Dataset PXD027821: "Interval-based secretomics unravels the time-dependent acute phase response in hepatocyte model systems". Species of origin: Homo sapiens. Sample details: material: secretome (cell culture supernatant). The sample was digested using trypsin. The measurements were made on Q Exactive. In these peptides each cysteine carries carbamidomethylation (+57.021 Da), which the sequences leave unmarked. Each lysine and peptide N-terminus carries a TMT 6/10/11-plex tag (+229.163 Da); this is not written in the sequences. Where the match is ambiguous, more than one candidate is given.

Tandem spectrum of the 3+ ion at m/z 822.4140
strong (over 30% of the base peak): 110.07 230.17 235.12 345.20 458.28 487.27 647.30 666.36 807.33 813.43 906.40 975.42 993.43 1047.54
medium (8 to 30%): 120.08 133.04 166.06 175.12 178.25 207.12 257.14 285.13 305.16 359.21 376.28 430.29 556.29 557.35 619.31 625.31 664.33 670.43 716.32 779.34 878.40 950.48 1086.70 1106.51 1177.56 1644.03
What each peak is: y1 +R at 175.12, y6 at 666.36, y7 +F at 813.43, y8 +H at 950.48, y9 +P at 1047.54, b1 +E at 359.21, b2 +Q at 487.27, b3 +C at 647.30, b4 +C at 807.33, b5 +V at 906.40, b6 +S at 993.43, b7 +L at 1106.51, b8 +A at 1177.56, y2-NH3 at 305.16, b6-H2O at 975.42, a3 at 619.31, a4 at 779.34, a5 at 878.40, int PH-CO at 207.12, int PH at 235.12, int HF-CO at 257.14, int HF at 285.13, Imm-H at 110.07, Imm-F at 120.08, Imm-C(cam) at 133.04, whole tag at 230.17
Peptide: EQCCVSLAAGLPHFSSGIFR
Certainty: 99%
Other possibilities: none
Elemental formula: C105[13C]4H170N29[15N]O31S2
Bonds covered: 13 of 19
From protein: Glycogen debranching enzyme (AGL, P35573)
Residues: 1078-1097
Species: Homo sapiens
Neutral mass: 2464.220 Da
Residues the ladder does not order: A9-L11, S15-F19